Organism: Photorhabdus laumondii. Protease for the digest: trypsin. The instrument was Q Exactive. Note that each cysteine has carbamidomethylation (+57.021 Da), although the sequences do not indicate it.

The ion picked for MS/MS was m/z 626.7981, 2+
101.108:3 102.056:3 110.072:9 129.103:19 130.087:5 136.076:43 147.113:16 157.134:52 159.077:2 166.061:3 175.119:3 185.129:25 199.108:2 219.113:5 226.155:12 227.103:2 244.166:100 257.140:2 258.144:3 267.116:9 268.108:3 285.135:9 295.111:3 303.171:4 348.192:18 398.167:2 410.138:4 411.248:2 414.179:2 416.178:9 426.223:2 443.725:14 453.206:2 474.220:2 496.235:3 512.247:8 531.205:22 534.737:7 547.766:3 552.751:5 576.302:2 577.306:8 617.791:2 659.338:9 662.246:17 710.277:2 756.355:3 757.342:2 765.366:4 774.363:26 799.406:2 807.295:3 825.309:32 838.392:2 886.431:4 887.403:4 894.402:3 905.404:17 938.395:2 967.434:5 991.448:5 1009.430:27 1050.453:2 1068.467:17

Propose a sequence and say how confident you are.
AIYMN(+0.98)GKDDPK
P(correct): 99%
Alternative assignments: n/a

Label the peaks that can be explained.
{"y2": 244.17, "a2": 157.13, "immonium Y": 136.08, "b9": 1009.43, "y7": 774.36, "b2": 185.13, "y1-H2O": 129.10, "b3": 348.19, "y9": 1068.47, "y8": 905.40, "y1": 147.11, "y2-H2O": 226.16, "YM-CO internal": 267.12, "N(+0.98)GKD internal": 416.18, "y6": 659.34, "y9++": 534.74, "y1-NH3": 130.09, "YMN(+0.98) internal": 410.14, "b8": 894.40, "YM internal": 295.11, "immonium K": 101.11, "y7-H2O": 756.36, "y8++": 453.21, "prec-H2O++": 617.79, "y4": 474.22, "y9-H2O": 1050.45, "y7-NH3": 757.34}

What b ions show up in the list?
b2, b3, b8 and b9.